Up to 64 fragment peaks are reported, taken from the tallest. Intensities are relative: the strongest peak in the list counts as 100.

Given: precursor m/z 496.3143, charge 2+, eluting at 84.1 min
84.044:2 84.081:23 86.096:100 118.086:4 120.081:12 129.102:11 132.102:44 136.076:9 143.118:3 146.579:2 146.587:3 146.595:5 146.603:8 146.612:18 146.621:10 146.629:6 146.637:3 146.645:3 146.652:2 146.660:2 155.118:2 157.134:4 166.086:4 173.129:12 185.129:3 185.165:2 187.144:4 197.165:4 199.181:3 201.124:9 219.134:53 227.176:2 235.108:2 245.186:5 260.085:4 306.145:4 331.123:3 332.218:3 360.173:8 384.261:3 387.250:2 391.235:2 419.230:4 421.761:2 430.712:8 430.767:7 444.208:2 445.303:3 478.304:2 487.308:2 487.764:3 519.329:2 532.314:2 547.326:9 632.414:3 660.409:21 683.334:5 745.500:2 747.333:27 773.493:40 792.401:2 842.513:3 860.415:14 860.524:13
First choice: KLAAYLISL
Match confidence: 0.95
Modified residues: none
Molecular formula: C48H82N10O12
Calculated mass: 990.6114 Da
Precursor mass error: +2.7 ppm
Intensity explained: 64%
Source protein: Zinc finger protein 653 (ZNF653, Q96CK0)
Measured neutral mass: 990.614 Da
Residues the ladder does not order: K1-A4
Explained peaks:
  132.102 y1
  219.134 y2
  332.218 y3
  445.303 y4
  384.261 b4
  547.326 b5
  660.409 b6
  773.493 b7
  387.250 b7^2+
  860.524 b8
  430.767 b8^2+
  201.124 y2-H2O
  842.513 b8-H2O
  421.761 b8-H2O^2+
  519.329 a5
  632.414 a6
  745.500 a7
  487.308 prec-H2O^2+
  157.134 internal LA-CO
  185.129 internal LA
  199.181 internal LI-CO
  227.176 internal LI
  235.108 internal AY
  306.145 internal AAY
  419.230 internal LAAY
  84.081 immonium K-NH3
  86.096 immonium L/I
  136.076 immonium Y

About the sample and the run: Biological source: Homo sapiens. Sample conditions: run type: fraction series; strain: SK-N-MC expressing HLA-A*02:01; material: cells; health: Ewing sarcoma; treatment: interferon gamma; dose: 100 IU/mL; time: 24 h; extract: HLA class I peptides (bb7.2 immunoprecipitation); fraction: 3. The peptides were not produced by a protease digestion step. Acquired on Orbitrap Fusion with HCD.